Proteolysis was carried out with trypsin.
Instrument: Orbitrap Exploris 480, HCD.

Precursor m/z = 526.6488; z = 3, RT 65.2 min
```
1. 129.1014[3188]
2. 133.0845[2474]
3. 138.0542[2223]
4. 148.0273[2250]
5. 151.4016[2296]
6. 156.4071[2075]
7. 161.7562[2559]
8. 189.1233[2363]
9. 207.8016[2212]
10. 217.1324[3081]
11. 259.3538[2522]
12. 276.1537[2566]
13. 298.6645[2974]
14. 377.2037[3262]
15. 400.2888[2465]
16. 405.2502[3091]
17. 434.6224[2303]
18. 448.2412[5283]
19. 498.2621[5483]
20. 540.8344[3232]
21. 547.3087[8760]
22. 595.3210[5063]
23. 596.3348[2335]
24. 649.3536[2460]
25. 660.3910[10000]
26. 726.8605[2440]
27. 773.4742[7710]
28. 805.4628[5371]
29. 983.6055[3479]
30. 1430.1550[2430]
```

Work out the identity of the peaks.
276.1537 y(2) | 377.2037 y(3) | 448.2412 y(4) | 547.3087 y(5) | 660.3910 y(6) | 773.4742 y(7) | 983.6055 y(9) | 540.8344 y(10)^2 | 498.2621 b(5) | 595.3210 b(6) | 805.4628 b(8) | 129.1014 a(2) | 405.2502 internal PPPL

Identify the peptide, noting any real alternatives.
VGPFPPPLLLVATEK
Certainty: 99%

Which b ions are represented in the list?
b5, b6 and b8.

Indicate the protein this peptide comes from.
BCAS3 WD40 domain-containing protein (CELE_F56C9.10, A0A486WY26), residues 650 to 664.